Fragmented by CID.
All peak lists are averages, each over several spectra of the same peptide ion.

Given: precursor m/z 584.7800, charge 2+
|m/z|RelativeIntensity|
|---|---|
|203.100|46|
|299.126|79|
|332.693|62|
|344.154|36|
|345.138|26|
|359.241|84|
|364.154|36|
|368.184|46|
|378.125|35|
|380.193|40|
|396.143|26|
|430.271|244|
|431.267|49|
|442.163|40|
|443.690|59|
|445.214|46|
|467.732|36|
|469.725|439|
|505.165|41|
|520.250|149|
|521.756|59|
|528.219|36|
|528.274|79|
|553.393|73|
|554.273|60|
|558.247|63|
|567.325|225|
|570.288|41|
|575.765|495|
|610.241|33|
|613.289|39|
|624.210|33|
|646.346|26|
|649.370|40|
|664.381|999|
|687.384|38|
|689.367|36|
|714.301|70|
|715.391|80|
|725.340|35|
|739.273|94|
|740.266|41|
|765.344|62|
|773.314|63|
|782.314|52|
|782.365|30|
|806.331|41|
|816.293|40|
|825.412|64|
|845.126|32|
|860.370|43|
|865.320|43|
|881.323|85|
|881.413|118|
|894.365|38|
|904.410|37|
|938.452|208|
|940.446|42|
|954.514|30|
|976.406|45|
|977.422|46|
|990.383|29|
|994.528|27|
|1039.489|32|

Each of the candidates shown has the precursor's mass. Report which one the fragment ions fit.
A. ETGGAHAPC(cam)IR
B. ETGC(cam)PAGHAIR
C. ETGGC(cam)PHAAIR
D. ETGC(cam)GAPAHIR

(C)

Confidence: high, 99%
Peak labels:
* 359.241 = y3
* 430.271 = y4
* 567.325 = y5
* 664.381 = y6
* 332.693 = y6²⁺
* 881.413 = y8
* 938.452 = y9
* 469.725 = y9²⁺
* 1039.489 = y10
* 520.250 = y10²⁺
* 345.138 = b4
* 505.165 = b5
* 739.273 = b7
* 881.323 = b9
* 976.406 = b10-H2O
* 203.100 = a2
* 575.765 = precursor-H2O²⁺
* 431.267 = y4 isotope
* 740.266 = b7 isotope
* 977.422 = b10-H2O isotope